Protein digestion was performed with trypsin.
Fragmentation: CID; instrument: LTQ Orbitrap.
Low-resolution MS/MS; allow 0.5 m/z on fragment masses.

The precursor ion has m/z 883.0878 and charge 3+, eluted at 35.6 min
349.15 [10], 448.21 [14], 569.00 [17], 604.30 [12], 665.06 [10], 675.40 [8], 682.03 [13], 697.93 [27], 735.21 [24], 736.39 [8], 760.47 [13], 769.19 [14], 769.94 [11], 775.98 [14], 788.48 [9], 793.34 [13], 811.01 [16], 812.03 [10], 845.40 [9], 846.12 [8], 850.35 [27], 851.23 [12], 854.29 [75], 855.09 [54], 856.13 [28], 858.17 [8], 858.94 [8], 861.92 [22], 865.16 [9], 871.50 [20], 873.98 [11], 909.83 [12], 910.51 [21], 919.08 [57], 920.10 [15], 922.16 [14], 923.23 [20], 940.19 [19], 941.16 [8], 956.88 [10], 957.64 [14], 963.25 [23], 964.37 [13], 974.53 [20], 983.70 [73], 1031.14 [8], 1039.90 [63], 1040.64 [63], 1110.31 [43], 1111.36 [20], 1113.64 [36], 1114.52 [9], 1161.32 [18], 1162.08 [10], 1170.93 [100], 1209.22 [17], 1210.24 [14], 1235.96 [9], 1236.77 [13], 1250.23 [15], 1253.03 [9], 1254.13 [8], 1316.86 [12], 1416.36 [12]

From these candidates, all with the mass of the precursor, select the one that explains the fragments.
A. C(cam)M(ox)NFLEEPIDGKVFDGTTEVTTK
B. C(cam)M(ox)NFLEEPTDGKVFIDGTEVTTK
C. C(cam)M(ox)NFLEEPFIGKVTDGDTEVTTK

B, that is, C(cam)M(ox)NFLEEPTDGKVFIDGTEVTTK. The b and y ion matches total 12 for A, 21 for B and 15 for C.

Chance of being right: 0.99
Annotation: [(1170.93, "y21^2"), (854.29, "y16^2"), (983.70, "y18^2"), (1039.90, "y19^2"), (919.08, "y17^2"), (1110.31, "y10"), (1113.64, "y20^2"), (697.93, "y13^2"), (850.35, "y8"), (735.21, "y7"), (963.25, "y9"), (1111.36, "y10+i"), (923.23, "b7-NH3"), (940.19, "b7"), (569.00, "b4"), (811.01, "b6"), (448.21, "y4"), (769.19, "b13^2"), (922.16, "b7-H2O"), (682.03, "b5"), (964.37, "y9+i"), (851.23, "y8+i"), (349.15, "y3"), (812.03, "b6+i"), (956.88, "b16^2"), (665.06, "b5-NH3"), (941.16, "b7+i"), (736.39, "y7+i")]